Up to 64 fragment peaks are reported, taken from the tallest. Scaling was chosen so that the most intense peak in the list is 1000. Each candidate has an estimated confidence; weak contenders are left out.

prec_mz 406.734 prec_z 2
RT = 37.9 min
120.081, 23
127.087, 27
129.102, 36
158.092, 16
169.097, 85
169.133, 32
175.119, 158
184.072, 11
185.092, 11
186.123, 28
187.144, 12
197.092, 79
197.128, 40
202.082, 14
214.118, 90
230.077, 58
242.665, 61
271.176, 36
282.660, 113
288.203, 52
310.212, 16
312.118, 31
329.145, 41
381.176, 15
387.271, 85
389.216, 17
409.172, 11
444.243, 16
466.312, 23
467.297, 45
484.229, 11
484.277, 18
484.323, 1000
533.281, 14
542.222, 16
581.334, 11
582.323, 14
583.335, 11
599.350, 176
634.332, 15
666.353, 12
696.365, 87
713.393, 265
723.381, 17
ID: VNDPVLR
Chance of being right: 99%
Other possibilities: none found
Modifications: none
Calculated monoisotopic mass: 811.4552 Da
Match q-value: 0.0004
Termini: one end was not made by the enzyme
Stretches of unproven order: none
Assigned peaks:
y1	175.119
y2	288.203
y3	387.271
y4	484.323
y4^2+	242.665
y5	599.350
y6	713.393
b2	214.118
b3	329.145
y1-NH3	158.092
y2-NH3	271.176
y4-H2O	466.312
y4-NH3	467.297
y5-H2O	581.334
y5-NH3	582.323
y6-NH3	696.365
b2-NH3	197.092
b3-NH3	312.118
b4-NH3	409.172
a2	186.123
int. PV-CO	169.133
int. PV	197.128
int. ND-CO	202.082
int. ND	230.077
int. PVL	310.212

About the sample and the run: Organism of origin: Marchantia polymorpha. Cleavage enzyme: trypsin. Instrument: Orbitrap Exploris 480; fragmentation: HCD.